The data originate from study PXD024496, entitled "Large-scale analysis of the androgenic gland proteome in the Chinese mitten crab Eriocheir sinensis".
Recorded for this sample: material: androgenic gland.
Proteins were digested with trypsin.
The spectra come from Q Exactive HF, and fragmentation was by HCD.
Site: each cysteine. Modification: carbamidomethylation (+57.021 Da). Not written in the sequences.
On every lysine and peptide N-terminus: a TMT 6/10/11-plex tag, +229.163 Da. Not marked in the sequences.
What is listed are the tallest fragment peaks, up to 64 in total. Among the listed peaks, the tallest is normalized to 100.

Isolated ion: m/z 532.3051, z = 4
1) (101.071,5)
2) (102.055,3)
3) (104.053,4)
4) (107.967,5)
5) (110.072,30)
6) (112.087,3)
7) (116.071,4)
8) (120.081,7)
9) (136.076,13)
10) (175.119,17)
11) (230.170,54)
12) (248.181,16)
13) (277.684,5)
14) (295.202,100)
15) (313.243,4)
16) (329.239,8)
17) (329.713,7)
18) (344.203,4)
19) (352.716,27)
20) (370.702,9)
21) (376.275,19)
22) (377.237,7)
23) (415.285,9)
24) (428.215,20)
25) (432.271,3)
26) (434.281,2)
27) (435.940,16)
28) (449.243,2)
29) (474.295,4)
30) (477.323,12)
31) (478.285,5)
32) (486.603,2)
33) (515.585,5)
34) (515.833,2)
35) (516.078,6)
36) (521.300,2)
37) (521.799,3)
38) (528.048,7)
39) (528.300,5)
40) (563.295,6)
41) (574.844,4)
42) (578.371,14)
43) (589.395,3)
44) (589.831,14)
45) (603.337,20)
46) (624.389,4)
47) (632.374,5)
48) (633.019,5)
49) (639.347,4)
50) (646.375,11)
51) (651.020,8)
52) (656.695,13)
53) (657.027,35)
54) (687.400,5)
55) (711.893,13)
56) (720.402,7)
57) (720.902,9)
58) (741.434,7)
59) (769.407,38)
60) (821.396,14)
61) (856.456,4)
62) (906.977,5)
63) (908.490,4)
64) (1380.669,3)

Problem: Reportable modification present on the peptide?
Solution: Yes, the following: deamidation on N9.

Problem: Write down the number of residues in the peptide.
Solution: Its length is 12 residues.

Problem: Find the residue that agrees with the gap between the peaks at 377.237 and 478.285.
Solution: A gap of 101.048 fits threonine (T), residue mass 101.048.

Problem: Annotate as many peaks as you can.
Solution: 104.053 -> Imm-M; 112.087 -> Imm-R-NH3; 120.081 -> Imm-F; 175.119 -> y1; 230.170 -> cleaved tag; 295.202 -> y3²⁺; 344.203 -> y4-NH3²⁺; 352.716 -> y4²⁺; 377.237 -> b1; 415.285 -> internal GK; 435.940 -> y7³⁺; 478.285 -> b2; 528.048 -> parent-NH3⁴⁺; 528.300 -> parent-NH3⁴⁺ isotope; 589.395 -> y3; 589.831 -> b6²⁺; 646.375 -> b7²⁺; 687.400 -> y4-NH3; 711.893 -> b8²⁺; 769.407 -> b9²⁺; 821.396 -> b5

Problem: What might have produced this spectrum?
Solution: FTNNDKIMN(+0.98)GKR, probability 99%

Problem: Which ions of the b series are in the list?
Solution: b1, b2, b5, b6, b7, b8 and b9.